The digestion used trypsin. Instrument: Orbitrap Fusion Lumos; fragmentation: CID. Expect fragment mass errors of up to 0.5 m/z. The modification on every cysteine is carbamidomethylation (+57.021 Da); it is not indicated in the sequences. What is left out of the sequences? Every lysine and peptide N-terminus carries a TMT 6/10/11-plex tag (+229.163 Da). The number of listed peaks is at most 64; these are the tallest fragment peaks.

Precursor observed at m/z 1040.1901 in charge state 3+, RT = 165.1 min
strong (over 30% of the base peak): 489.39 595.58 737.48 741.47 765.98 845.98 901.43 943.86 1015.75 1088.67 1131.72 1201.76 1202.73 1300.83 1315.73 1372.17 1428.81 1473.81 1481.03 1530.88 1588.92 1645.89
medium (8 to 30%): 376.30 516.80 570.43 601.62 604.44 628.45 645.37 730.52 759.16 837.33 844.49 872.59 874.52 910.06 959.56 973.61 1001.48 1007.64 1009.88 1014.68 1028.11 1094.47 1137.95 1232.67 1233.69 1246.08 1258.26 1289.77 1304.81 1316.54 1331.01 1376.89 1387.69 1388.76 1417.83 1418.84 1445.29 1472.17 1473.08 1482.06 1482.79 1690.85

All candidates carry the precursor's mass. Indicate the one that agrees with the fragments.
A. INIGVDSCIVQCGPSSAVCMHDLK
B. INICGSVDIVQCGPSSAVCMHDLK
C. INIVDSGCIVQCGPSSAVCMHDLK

INICGSVDIVQCGPSSAVCMHDLK, labeled B.

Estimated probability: 99%
Fragment matches:
376.30,y1
489.39,y2
516.80,y6^2
570.43,b3
604.44,y3
645.37,y9^2
730.52,b4
737.48,y11^2
741.47,y4
765.98,y12^2
845.98,y13^2
872.59,y5
874.52,b6
910.06,y14^2
973.61,b7
1014.68,y6-H2O
1088.67,b8
1131.72,y7
1201.76,b9
1202.73,y8
1258.26,b21^2
1289.77,y9
1300.83,b10
1315.73,b22^2
1372.17,b23^2
1376.89,y10
1388.76,y23^2
1428.81,b11
1473.81,y11
1530.88,y12
1588.92,b12
1645.89,b13
1690.85,y13